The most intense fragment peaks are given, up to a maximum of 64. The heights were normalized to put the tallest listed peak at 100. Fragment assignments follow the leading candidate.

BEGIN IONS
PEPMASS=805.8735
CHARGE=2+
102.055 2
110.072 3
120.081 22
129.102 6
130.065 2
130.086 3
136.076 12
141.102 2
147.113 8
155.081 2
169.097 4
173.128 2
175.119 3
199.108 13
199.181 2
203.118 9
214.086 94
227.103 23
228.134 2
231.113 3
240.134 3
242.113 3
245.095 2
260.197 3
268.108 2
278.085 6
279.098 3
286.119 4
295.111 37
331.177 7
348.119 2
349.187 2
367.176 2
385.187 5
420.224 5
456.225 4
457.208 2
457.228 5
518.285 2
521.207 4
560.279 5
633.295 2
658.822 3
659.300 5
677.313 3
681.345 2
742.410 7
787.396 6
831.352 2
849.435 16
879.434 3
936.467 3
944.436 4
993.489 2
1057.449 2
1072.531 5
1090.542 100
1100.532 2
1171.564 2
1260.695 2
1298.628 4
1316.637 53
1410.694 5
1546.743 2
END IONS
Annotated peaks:
* 147.113 = y1
* 260.197 = y2
* 518.285 = y4
* 681.345 = y5
* 849.435 = y7
* 936.467 = y8
* 993.489 = y9
* 1090.542 = y10
* 1316.637 = y12
* 658.822 = y12++
* 295.111 = b2
* 521.207 = b4
* 129.102 = y1-H2O
* 130.086 = y1-NH3
* 1072.531 = y10-H2O
* 1298.628 = y12-H2O
* 231.113 = b2-CH4SO
* 457.208 = b4-CH4SO
* 141.102 = internal-PA-CO
* 155.081 = internal-PG
* 169.097 = internal-PA
* 199.108 = internal-PE-CO
* 227.103 = internal-PE
* 242.113 = internal-PGS
* 245.095 = internal-M[Oxidation]P
* 102.055 = imm. E
* 120.081 = imm. F
* 136.076 = imm. Y
Peptide: FM[Oxidation]PEPGSPAYEELK, probability 99%
Mods: oxidation on M2 | Chemical formula: C73H107N15O24S | Theoretical neutral mass: 1609.7334 Da | Explained intensity: 61% | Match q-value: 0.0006

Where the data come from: Origin (species): Nicotiana benthamiana. Sample details: material: leaf; extract: streptavidin-enriched biotinylated proteins; treatment: biotin labelling; method: Q Exactive HF, top7; pooled peak list. Proteins were proteolysed with trypsin. The peak lists were processed by MaxQuant, which moves fragments of known charge to their 1+ m/z.